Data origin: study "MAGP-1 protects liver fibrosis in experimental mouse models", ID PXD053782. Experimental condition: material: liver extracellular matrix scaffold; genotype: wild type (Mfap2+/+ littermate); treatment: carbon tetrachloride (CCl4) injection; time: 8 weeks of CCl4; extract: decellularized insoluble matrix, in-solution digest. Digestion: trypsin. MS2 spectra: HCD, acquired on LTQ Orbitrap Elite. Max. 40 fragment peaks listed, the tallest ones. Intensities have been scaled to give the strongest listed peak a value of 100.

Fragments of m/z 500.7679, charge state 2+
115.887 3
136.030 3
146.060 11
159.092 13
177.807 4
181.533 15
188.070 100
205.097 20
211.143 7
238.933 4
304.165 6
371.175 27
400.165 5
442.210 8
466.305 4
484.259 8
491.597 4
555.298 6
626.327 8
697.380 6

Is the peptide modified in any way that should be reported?
Yes, carbamidomethylation on C1.

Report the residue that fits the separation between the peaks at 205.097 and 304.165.
Difference 99.068, in line with valine (V) (residue mass 99.068).

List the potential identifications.
C[+57.0215]PLIAAAVW
How sure: 0.99

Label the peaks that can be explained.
{"immonium W": 159.092, "y1": 205.097, "y2": 304.165, "b3": 371.175, "internal PLIAA": 466.305, "b4": 484.259, "b5": 555.298, "b6": 626.327, "b7": 697.380}

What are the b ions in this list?
b3, b4, b5, b6 and b7.

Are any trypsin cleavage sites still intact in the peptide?
No site was missed.

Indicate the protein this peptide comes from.
2-oxo-4-hydroxy-4-carboxy-5-ureidoimidazoline decarboxylase (Urad, Q283N4), residues 25 to 33.